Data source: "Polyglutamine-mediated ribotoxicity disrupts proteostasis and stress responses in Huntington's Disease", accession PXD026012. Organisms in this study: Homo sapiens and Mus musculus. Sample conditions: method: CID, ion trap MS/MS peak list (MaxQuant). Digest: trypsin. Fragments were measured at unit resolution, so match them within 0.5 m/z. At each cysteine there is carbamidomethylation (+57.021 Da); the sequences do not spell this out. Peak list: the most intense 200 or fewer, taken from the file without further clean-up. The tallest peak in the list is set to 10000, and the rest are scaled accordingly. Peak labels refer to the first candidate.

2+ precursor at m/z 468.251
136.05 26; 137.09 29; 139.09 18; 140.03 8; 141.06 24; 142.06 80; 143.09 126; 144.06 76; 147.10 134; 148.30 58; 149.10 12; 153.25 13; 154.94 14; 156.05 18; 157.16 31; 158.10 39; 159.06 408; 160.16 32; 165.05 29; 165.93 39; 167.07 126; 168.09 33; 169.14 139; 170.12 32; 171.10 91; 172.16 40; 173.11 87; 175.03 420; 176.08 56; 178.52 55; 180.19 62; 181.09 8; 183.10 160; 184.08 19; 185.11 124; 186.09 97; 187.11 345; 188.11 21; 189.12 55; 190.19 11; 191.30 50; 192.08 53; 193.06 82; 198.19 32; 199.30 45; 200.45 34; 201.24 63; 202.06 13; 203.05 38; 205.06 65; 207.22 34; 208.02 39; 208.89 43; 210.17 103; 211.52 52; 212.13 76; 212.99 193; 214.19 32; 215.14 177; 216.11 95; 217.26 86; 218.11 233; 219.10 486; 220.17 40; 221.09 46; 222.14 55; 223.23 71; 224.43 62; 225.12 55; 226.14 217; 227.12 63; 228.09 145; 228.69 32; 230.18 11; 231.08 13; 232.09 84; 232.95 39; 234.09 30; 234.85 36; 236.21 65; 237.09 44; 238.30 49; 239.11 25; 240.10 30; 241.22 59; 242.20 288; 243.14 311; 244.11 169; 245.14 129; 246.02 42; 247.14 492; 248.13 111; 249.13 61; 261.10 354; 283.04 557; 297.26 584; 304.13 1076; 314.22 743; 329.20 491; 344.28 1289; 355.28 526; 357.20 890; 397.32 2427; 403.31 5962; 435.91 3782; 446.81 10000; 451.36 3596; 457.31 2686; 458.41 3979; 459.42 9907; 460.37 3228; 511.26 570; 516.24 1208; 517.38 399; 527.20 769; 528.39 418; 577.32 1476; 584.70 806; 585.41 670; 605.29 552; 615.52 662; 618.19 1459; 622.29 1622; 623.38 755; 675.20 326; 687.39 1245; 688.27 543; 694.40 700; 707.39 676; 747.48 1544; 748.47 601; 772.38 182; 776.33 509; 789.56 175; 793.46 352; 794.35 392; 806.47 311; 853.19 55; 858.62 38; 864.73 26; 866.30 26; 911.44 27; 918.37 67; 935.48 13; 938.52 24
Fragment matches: -
Likeliest peptide: none found